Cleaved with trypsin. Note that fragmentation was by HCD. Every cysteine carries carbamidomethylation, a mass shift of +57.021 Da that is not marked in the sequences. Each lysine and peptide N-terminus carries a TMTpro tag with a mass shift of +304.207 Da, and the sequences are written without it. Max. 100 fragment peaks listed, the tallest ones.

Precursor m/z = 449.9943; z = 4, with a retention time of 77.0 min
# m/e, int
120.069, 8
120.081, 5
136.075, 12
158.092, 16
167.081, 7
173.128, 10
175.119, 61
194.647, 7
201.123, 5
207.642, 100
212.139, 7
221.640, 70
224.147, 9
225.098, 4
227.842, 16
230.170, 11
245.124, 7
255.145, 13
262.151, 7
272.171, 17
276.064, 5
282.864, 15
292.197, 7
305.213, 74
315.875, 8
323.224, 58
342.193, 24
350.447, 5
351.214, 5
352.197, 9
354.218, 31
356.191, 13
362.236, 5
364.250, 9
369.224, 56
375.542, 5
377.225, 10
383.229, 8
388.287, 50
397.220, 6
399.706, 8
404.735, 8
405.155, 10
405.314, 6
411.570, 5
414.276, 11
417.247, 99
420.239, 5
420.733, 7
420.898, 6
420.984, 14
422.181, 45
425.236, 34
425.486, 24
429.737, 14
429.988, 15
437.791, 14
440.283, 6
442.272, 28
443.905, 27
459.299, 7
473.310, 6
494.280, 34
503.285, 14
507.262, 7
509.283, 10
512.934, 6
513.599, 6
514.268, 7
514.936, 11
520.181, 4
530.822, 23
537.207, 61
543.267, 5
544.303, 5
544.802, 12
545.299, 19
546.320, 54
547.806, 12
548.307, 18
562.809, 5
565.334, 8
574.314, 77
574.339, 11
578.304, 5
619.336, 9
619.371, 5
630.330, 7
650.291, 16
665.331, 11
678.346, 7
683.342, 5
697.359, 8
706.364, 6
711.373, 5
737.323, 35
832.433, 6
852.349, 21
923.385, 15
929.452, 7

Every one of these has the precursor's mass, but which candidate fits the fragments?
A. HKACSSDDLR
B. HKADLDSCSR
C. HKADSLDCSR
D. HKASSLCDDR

Answer C: HKADSLDCSR. Matches (b and y ions) = 11 for A, 15 for B, 19 for C and 11 for D.

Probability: 0.99
Ions assigned: 175.12 [y1] | 262.15 [y2] | 422.18 [y3] | 537.21 [y4] | 650.29 [y5] | 737.32 [y6] | 852.35 [y7] | 923.39 [y8] | 678.35 [y9(2+)] | 442.27 [b1] | 221.64 [b1(2+)] | 437.79 [b2(2+)] | 292.20 [b2(3+)] | 473.31 [b3(2+)] | 315.88 [b3(3+)] | 530.82 [b4(2+)] | 354.22 [b4(3+)] | 574.34 [b5(2+)] | 383.23 [b5(3+)] | 158.09 [y1-NH3] | 245.12 [y2-NH3] | 405.16 [y3-NH3] | 520.18 [y4-NH3] | 565.33 [b5-H2O(2+)] | 414.28 [a1] | 619.37 [internal KAD] | 305.21 [cleaved tag]